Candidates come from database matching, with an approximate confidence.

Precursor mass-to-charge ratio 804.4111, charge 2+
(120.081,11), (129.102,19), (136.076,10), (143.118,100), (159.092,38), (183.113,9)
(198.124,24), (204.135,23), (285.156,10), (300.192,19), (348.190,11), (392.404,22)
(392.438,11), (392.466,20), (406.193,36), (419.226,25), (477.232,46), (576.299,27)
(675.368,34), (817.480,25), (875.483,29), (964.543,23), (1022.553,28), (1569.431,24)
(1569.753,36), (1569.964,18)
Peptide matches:
#1 LNGDWFSIVVASD[+57.0215]K - 0.60
#2 LNGDWFSIVVASDK[+57.0215] - 0.15
#3 none of these - 0.25
Too few site-determining ions to place the modification firmly.
Observed mass: 1606.808 Da
Ions assigned (top candidate):
immonium F	120.08
y1-H2O+	129.10
immonium W	159.09
b3+	285.16
int(SIV)	300.19
int(FSI)	348.19
y3+	406.19
y4+	477.23
y5+	576.30
y6+	675.37
y8+	875.48
y9+	1022.55

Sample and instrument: Sample from Rattus norvegicus. Scent marks, urine or clitoral gland extracts diluted in 25 mM ammonium bicarbonate, in-solution trypsin digestion; nanoLC C18 (50 cm) 3-40% acetonitrile gradient, Q Exactive or Q Exactive HF, DDA top-10 HCD, label-free quantification. Experimental condition: method: nanoLC-MS/MS, data-dependent acquisition, label-free. Proteolysis: trypsin.